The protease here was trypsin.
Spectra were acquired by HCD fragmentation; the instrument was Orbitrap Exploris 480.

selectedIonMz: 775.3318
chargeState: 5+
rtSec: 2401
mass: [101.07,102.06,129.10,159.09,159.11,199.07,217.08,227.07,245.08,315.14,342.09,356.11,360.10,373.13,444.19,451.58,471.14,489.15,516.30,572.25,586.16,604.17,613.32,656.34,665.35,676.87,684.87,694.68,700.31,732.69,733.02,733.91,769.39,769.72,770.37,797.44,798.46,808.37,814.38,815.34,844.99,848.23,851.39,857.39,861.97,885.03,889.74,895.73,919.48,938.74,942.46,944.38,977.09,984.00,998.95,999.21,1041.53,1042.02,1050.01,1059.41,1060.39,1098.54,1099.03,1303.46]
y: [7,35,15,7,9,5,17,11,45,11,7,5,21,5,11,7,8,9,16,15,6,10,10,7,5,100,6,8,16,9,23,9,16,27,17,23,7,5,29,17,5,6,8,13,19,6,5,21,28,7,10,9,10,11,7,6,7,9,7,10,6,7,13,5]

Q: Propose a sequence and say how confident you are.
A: WQEQQDEDEDEDEDDEDEQIPSHPPRRPSHGK
Probability correct: 99%

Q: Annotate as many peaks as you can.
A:
516.30,y9 2+
676.87,y12 2+
451.58,y12 3+
797.44,y14 2+
861.97,y15 2+
919.48,y16 2+
613.32,y16 3+
984.00,y17 2+
656.34,y17 3+
694.68,y18 3+
1099.03,y19 2+
733.02,y19 3+
814.38,y21 3+
857.39,y22 3+
895.73,y23 3+
938.74,y24 3+
977.09,y25 3+
315.14,b2
444.19,b3
572.25,b4
700.31,b5
815.34,b6
944.38,b7
1059.41,b8
1303.46,b10
129.10,y1-H2O
217.08,int DE-CO
227.07,int DE-H2O
245.08,int DE
342.09,int DED-H2O
360.10,int DED
373.13,int QDE
489.15,int DEDE
101.07,Imm-Q
102.06,Imm-E
159.09,Imm-W

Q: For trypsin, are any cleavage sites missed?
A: 1, namely after R26.

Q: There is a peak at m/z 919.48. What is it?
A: That peak, m/z 919.48, is y16 2+: the last 16 residues (DEQIPSHPPRRPSHGK), charge 2+.

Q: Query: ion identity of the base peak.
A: At m/z 676.87: y12 2+, corresponding to the last 12 residues (PSHPPRRPSHGK), charge 2+.

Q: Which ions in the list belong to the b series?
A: b2, b3, b4, b5, b6, b7, b8 and b10.